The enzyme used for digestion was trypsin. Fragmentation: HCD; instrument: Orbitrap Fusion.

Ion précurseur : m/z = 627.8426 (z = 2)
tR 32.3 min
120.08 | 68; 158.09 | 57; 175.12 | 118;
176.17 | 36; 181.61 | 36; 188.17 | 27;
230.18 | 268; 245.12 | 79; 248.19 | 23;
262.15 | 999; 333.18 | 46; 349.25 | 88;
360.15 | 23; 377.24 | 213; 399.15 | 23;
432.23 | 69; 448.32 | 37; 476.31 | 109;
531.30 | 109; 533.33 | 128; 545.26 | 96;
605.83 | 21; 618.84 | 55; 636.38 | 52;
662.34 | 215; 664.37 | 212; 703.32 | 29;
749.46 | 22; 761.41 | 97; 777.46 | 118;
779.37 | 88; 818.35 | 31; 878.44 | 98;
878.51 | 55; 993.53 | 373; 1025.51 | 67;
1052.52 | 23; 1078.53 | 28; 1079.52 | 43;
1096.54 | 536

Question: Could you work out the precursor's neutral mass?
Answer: M = (m/z − 1.00728) × 2 = 1253.671 Da.

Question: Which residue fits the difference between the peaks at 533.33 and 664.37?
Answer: The gap amounts to 131.04; the matching residue is methionine (M) at residue mass 131.04.

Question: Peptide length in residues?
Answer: It contains 9 residues.

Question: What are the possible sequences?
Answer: [+229.1629]-FVGMLTDSR [99%]

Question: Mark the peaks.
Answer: imm. F (120.08), y(1)-NH3+ (158.09), y(1)+ (175.12), y(2)-NH3+ (245.12), y(2)+ (262.15), a(1)+ (349.25), y(3)-NH3+ (360.15), b(1)+ (377.24), a(2)+ (448.32), b(2)+ (476.31), b(3)+ (533.33), precursor-H2O++ (618.84), a(4)+ (636.38), b(4)+ (664.37), a(5)+ (749.46), b(5)+ (777.46), y(7)+ (779.37), y(8)+ (878.44), b(6)+ (878.51), b(7)+ (993.53)